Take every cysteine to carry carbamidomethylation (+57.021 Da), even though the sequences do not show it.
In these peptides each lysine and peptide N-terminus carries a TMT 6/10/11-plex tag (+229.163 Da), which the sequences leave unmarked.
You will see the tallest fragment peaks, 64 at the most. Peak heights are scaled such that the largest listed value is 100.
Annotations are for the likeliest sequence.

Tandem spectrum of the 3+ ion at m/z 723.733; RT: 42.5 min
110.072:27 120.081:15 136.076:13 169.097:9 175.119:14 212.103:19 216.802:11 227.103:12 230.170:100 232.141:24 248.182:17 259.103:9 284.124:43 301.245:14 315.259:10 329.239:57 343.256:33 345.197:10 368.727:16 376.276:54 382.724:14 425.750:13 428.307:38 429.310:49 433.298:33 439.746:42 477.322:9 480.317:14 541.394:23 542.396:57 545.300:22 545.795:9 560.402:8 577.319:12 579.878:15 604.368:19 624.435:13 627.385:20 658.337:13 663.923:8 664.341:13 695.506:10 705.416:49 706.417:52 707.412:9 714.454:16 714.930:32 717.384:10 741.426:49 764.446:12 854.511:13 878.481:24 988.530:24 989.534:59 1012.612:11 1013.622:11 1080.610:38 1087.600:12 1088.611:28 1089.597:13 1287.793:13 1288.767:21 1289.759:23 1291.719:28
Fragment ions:
175.119	y1
232.141	y2
741.426	y7
854.511	y8
1080.610	y10
1291.719	y12
343.256	b1
480.317	b2
627.385	b3
764.446	b4
382.724	b4^2+
878.481	b5
439.746	b5^2+
1089.597	b7
545.300	b7^2+
658.337	b9^2+
989.534	b16-NH3^2+
315.259	a1
110.072	immonium H
120.081	immonium F
230.170	cleaved tag
Possible peptides:
  LHFHNPNPEIPALLDGR (confidence 0.99)
PTMs: only the fixed ones
Formula: C96[13C]4H154N27[15N]O26
Monoisotopic mass: 2168.1694 Da
Share of listed intensity explained: 39%
Species: Rattus norvegicus
Observed mass: 2168.177 Da
Cleavage: one end was not made by the enzyme
Stretches of unproven order: P6-N7, P8-E9, P11-D15

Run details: Origin (species): Rattus norvegicus. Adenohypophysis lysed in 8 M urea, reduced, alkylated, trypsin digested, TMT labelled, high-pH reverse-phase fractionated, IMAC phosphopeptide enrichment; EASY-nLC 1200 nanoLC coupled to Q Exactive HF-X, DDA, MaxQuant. Sample details: material: adenohypophysis; multiplexed conditions: negative control and GnRH (gonadorelin) treated. The digestion used trypsin. Fragmentation technique: HCD.